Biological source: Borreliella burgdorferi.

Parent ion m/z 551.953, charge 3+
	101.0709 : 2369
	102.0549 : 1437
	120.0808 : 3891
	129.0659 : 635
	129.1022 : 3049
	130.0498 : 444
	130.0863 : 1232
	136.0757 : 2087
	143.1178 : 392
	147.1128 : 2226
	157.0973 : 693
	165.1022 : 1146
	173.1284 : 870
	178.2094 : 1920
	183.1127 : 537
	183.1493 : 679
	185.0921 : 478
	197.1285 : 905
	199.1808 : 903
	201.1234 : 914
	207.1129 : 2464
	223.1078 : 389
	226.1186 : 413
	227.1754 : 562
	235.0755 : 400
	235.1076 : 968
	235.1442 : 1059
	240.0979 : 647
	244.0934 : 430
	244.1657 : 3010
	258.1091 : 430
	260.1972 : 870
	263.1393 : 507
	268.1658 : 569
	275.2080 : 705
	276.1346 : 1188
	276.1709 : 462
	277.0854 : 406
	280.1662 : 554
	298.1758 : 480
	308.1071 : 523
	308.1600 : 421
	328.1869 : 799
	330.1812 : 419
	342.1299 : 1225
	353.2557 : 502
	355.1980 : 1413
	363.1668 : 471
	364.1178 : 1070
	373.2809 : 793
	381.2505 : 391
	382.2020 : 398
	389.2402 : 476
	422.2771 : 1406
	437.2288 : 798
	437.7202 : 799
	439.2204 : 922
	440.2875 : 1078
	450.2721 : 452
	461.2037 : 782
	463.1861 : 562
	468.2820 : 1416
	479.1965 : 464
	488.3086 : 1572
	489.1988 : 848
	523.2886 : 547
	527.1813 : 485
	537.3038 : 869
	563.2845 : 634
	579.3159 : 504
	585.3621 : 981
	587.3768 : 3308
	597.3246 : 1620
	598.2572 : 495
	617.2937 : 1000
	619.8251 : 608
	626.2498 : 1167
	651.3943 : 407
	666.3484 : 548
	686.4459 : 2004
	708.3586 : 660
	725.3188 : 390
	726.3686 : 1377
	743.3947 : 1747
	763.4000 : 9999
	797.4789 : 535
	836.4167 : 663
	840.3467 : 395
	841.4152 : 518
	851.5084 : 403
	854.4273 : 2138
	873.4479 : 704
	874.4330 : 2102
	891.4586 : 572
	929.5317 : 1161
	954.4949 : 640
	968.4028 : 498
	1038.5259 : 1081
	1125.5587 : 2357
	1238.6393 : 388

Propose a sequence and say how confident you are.
VYSM[Oxidation]EVDQVVDLLK, probability 99%

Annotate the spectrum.
147.1128,y1
260.1972,y2
373.2809,y3
488.3086,y4
587.3768,y5
686.4459,y6
929.5317,y8
263.1393,b2
626.2498,b5
725.3188,b6
840.3467,b7
968.4028,b8
129.1022,y1-H2O
130.0863,y1-NH3
797.4789,y7-NH3
479.1965,b4-H2O
235.1442,a2
598.2572,a5
101.0709,imm Q
102.0549,imm E
136.0757,imm Y

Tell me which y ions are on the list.
y1, y2, y3, y4, y5, y6 and y8.